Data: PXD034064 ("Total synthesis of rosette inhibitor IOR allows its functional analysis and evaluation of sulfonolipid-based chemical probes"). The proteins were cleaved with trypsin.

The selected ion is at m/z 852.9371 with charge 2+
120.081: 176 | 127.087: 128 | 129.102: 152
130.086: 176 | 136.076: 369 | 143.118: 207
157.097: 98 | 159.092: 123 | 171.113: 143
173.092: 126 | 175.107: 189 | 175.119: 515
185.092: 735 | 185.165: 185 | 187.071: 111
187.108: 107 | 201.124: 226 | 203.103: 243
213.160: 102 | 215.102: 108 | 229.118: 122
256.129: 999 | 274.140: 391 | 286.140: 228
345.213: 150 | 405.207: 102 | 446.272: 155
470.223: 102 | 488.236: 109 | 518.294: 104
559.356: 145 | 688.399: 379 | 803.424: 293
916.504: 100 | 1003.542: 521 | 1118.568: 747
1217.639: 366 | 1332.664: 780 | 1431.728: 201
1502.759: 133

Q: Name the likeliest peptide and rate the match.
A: TTAVDVDSLDELSALR
P(correct): 99%

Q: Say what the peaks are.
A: int AV-CO = 143.118; int AV = 171.113; int TA = 173.092; a2 = 175.107; y1 = 175.119; b2-H2O = 185.092; int VD-CO = 187.108; int SL = 201.124; b2 = 203.103; int VD = 215.102; int LD = 229.118; b3-H2O = 256.129; b3 = 274.140; int AVD = 286.140; y4 = 446.272; b5-H2O = 470.223; b5 = 488.236; y5 = 559.356; y6 = 688.399; y7 = 803.424; y8 = 916.504; y9 = 1003.542; y10 = 1118.568; y11 = 1217.639; y12 = 1332.664; y13 = 1431.728; y14 = 1502.759

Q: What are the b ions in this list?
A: b2, b3 and b5.

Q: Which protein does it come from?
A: Sodium/potassium-transporting ATPase subunit alpha-B (PTSG_07829, F2UGG2, Salpingoeca rosetta), residues 10 to 25.

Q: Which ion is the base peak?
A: The annotation at m/z 256.129 is b3-H2O, which stands for the first 3 residues (TTA), charge 1+ after loss of water.